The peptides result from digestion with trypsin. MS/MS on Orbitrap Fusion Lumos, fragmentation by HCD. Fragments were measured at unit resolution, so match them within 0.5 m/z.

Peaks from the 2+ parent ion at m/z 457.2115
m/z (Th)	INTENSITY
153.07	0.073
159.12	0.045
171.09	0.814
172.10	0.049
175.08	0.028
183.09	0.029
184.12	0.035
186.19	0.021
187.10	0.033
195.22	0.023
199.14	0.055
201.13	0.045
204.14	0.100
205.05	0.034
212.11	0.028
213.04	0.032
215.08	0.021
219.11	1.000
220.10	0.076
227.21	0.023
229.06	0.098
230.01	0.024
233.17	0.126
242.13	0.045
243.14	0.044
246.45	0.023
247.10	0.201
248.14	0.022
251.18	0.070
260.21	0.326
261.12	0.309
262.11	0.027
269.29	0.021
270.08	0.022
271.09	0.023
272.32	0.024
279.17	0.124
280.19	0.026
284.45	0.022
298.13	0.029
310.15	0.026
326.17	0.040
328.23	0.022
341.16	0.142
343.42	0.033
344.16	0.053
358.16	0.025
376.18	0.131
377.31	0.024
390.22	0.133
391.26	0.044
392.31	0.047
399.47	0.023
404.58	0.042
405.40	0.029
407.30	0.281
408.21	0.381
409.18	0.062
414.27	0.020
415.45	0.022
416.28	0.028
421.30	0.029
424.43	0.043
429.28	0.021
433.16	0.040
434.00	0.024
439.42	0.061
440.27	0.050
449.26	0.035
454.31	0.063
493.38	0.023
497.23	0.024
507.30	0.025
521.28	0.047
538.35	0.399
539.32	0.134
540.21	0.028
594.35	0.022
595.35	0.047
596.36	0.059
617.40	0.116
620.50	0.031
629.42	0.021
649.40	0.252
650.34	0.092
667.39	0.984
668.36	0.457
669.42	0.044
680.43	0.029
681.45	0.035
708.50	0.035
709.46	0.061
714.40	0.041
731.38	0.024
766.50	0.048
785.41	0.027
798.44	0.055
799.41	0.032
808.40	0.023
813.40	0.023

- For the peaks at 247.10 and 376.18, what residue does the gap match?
  Gap: 129.08 | Match: glutamate (E) | Residue mass: 129.04

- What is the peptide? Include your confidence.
  DMEMFLK
Reliability: 0.95

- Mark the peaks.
  a2 (219.11); y5 (667.39); y5 isotope (668.36); y4 (538.35); y2 (260.21); y3 (407.30); y5-H2O (649.40); b2 (247.10); y4 isotope (539.32); y3-NH3 (390.22); b3 (376.18); b2-H2O (229.06); y6 (798.44); y4-NH3 (521.28); y3-NH3 isotope (391.26); y6 isotope (799.41); b3-H2O (358.16); b3 isotope (377.31)

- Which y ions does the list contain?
  y2, y3, y4, y5 and y6.

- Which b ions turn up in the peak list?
  b2 and b3.